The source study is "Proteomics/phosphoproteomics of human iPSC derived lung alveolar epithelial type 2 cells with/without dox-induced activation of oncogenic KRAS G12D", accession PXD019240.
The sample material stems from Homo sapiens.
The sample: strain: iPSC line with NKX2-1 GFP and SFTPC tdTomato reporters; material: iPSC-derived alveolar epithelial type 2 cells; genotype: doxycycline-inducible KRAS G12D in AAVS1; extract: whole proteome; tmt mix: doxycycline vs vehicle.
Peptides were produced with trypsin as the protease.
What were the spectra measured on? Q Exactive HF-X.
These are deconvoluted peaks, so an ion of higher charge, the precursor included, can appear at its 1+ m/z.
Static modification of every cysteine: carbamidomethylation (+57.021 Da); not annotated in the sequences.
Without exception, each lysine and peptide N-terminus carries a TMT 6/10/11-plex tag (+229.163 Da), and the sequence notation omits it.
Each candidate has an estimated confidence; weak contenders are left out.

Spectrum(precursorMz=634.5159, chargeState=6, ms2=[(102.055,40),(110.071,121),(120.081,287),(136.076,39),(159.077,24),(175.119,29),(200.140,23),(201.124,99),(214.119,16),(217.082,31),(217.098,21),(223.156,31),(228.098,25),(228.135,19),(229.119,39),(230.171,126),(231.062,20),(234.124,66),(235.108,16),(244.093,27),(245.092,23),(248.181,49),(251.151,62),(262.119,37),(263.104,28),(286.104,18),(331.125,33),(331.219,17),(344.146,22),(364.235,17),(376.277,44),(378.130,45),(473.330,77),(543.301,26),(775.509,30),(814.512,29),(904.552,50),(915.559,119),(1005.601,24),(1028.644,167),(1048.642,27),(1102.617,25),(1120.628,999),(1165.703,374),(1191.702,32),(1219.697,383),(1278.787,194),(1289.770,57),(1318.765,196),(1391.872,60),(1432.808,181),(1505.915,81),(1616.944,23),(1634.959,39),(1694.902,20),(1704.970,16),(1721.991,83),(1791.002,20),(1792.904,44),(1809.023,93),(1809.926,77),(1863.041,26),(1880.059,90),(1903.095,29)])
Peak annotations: y1 +K at 376.277, y2 +P at 473.330, y5 +ANR at 814.512, y6 +T at 915.559, y7 +L at 1028.644, y8 +H at 1165.703, y9 +L at 1278.787, y10 +L at 1391.872, y11 +N at 1505.915, y12 +E at 1634.959, y13 +S at 1721.991, y14 +S at 1809.023, y15 +A at 1880.059, b1 +T at 331.219, b3 +SK at 775.509, b4 +E at 904.552, b5 +T at 1005.601, b6 +D at 1120.628, b7 +V at 1219.697, b8 +V at 1318.765, b9 +N at 1432.808, b11 +FD at 1694.902, b12 +D at 1809.926, y12-H2O at 1616.944, y13-NH3 at 1704.970, y14-H2O at 1791.002, y15-NH3 at 1863.041, b6-H2O at 1102.617, b12-NH3 at 1792.904, a7 at 1191.702, AS internal at 159.077, NL-CO internal at 200.140, DI-CO internal at 201.124, VN internal at 214.119, TD internal at 217.082, LH-CO internal at 223.156, NL internal at 228.135, DI internal at 229.119, DD internal at 231.062, NF-CO internal at 234.124, FD-CO internal at 235.108, EN internal at 244.093, LH internal at 251.151, NF internal at 262.119, FD internal at 263.104, SEN internal at 331.125, DDI internal at 344.146, LLH internal at 364.235, FDD internal at 378.130, imm(E) at 102.055, imm(H) at 110.071, imm(F) at 120.081, tag ion at 230.171
Top candidate: TSKETDVVNFDDIASSENLLHLTANRPK - firm
Formula: C157[13C]12H276N41[15N]3O54 | Monoisotopic mass: 3801.0517 Da | Bonds covered: 23 of 27 | Protein: CD2-associated protein (CD2AP, Q9Y5K6) | Protein positions: 468-495 | Species: Homo sapiens | Precursor neutral mass: 3801.052 Da